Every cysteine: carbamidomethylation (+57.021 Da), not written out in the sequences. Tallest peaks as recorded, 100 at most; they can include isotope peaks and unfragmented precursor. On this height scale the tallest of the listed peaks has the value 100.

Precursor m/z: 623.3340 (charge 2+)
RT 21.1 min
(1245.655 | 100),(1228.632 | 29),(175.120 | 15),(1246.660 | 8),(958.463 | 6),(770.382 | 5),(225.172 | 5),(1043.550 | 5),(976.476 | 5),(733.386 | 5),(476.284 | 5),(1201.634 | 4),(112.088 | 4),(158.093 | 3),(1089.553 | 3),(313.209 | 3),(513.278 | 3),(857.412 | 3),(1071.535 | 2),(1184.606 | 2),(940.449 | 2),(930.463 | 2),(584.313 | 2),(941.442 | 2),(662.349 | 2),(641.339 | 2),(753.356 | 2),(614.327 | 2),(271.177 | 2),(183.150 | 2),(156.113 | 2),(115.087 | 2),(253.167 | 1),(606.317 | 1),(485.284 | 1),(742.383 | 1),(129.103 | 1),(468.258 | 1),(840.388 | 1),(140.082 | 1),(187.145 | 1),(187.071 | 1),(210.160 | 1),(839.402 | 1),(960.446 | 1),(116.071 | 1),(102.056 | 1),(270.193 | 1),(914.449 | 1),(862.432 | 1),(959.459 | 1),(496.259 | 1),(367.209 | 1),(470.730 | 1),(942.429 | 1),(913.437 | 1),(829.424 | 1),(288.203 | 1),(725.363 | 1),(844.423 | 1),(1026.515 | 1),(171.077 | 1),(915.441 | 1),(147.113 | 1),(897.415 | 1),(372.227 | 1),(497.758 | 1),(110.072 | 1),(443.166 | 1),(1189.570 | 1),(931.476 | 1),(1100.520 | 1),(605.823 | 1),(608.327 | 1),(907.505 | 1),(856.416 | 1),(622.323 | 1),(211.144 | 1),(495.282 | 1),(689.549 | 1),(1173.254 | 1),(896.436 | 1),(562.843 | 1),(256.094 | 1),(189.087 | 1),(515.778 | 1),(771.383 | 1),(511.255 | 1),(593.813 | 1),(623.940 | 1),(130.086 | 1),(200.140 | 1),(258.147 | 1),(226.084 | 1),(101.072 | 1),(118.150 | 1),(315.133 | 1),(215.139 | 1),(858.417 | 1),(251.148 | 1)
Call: RLNEAGESTIR (99%)
Elemental formula: C50H88N18O19; Calculated mass: 1244.6473 Da; Matched intensity: 72%; Bond coverage: 10 of 10; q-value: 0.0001
Marked peaks: 102.056 (imm(E)), 112.088 (imm(R-NH3)), 158.093 (y1-NH3), 175.120 (y1), 253.167 (b2-NH3), 270.193 (b2), 271.177 (y2-NH3), 288.203 (y2), 315.133 (NEA internal), 367.209 (b3-NH3), 372.227 (y3-NH3), 470.730 (b9-H2O++), 476.284 (y4), 485.284 (a4), 496.259 (b4-NH3), 513.278 (b4), 584.313 (b5), 614.327 (precursor-H2O++), 641.339 (b6), 662.349 (y6), 733.386 (y7), 742.383 (a7), 753.356 (b7-NH3), 770.382 (b7), 771.383 (b7 isotope), 829.424 (a8), 839.402 (b8-H2O), 840.388 (b8-NH3), 844.423 (y8-H2O), 857.412 (b8), 858.417 (b8 isotope), 862.432 (y8), 930.463 (a9), 940.449 (b9-H2O), 958.463 (b9), 959.459 (b9 isotope), 976.476 (y9), 1043.550 (a10), 1071.535 (b10), 1089.553 (y10), 1245.655 (precursor), 1246.660 (precursor isotope)

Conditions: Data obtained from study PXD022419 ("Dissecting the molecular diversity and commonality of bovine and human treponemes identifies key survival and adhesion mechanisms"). Experimental condition: organism: Treponema sp. T19; material: cell pellet. For digestion, trypsin was used. The instrument used was Q Exactive.